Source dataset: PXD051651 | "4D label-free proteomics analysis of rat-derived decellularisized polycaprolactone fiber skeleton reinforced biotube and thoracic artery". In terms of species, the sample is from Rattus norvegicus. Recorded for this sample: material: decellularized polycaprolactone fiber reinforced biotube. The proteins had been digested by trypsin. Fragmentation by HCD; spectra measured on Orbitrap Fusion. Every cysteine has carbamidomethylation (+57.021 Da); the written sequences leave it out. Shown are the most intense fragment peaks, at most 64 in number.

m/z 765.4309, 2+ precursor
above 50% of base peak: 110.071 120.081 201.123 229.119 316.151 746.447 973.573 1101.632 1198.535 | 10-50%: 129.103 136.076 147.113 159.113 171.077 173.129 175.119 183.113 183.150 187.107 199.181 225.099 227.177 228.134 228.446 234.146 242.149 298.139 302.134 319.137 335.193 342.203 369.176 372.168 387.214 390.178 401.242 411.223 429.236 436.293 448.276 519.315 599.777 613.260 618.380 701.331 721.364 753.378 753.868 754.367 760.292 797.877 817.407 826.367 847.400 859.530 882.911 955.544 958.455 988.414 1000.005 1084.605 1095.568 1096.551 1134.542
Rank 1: LDSIQNLQVALTSK [confident]
Modifications: none
Formula: C66H116N18O23
Precursor error: +0.8 ppm
Intensity explained: 46%
Bond coverage: 12 of 13
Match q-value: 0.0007
Neutral mass: 1528.847 Da
Specificity: one end was not made by the enzyme
Order taken from the database: L1-D2
Identified fragments: 147.113 y1 | 234.146 y2 | 335.193 y3 | 448.276 y4 | 519.315 y5 | 618.380 y6 | 746.447 y7 | 859.530 y8 | 973.573 y9 | 1101.632 y10 | 229.119 b2 | 316.151 b3 | 429.236 b4 | 129.103 y1-H2O | 955.544 y9-H2O | 1084.605 y10-NH3 | 298.139 b3-H2O | 411.223 b4-H2O | 201.123 a2 | 401.242 a4 | 228.134 int. NL | 242.149 int. IQ